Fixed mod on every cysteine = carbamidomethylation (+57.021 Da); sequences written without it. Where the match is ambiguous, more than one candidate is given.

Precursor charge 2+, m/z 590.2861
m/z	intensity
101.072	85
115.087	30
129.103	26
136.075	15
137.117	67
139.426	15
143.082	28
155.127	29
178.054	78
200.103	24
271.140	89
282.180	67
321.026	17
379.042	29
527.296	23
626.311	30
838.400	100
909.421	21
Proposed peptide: AAQAPDGASEPR(+10.01) (confidence 90%)
Mods: a heavy SILAC label on R12 | Elemental formula: C41[13C]6H76N12[15N]4O19 | Calculated monoisotopic mass: 1178.5555 Da | Mass error: +1.8 ppm | Matched intensity: 61% | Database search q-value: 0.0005 | From protein: Breakpoint cluster region protein (BCR, P11274) | Location: 80-91 | Neutral mass: 1178.558 Da | Order taken from the database: P5-D6, G7-E10, P11-R12
Assignments:
* 838.400 = y8
* 271.140 = b3
* 101.072 = imm Q
* 282.180 = y2
* 626.311 = y6
* 115.087 = a2
* 143.082 = b2
* 200.103 = int AQ
* 909.421 = y9

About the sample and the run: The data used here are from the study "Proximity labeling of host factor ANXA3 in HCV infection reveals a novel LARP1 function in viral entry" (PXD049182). Conditions of this sample: organism: Homo sapiens; hepatitis C virus; strain: Huh7.5; material: cell lysate streptavidin pull-down; extract: biotinylated proteins, streptavidin enrichment, in-gel trypsin digest. Cleavage enzyme: trypsin. Acquired on Q Exactive with HCD.